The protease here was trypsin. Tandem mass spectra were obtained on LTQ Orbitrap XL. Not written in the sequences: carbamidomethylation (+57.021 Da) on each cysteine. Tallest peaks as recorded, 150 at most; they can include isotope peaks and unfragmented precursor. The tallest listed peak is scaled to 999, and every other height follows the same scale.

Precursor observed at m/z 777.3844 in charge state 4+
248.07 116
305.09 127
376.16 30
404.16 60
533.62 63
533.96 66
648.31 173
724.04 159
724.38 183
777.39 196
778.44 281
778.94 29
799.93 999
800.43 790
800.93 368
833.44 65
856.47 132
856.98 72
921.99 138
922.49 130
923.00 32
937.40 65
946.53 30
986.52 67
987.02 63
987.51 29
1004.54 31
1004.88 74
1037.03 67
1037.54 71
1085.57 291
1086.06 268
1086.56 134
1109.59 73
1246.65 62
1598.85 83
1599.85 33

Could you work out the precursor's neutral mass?
It comes to 3105.508 Da, via (m/z − 1.00728) × 4.

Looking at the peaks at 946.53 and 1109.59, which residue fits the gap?
For a gap of 163.06, the match is tyrosine (Y), with residue mass 163.06.

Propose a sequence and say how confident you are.
SCGVSFLDAPTEMLPAALHYLGKPTDSTK
P(correct): 99%

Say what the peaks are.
{"799.93": "y15^2+", "800.43": "y15^2+ 13C", "800.93": "y15^2+ 13C2", "1085.57": "y20^2+", "1086.06": "y20^2+ 13C", "777.39": "prec^4+", "724.38": "y20^3+ 13C", "648.31": "y6", "724.04": "y20^3+", "921.99": "y17^2+", "1086.56": "y20^2+ 13C2", "856.47": "y16^2+", "922.49": "y17^2+ 13C", "305.09": "b3", "248.07": "b2", "1598.85": "y15", "1109.59": "y10", "1037.54": "y19^2+ 13C", "1037.03": "y19^2+", "986.52": "y18^2+", "533.96": "y15^3+ 13C", "833.44": "y8", "937.40": "b9", "987.02": "y18^2+ 13C", "533.62": "y15^3+", "1246.65": "y11", "404.16": "b4", "1599.85": "y15 13C", "923.00": "y17^2+ 13C2", "946.53": "y9"}

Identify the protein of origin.
Spermidine/putrescine ABC transporter-periplasmic subunit (spuD, Q88CJ9), residues 170 to 198.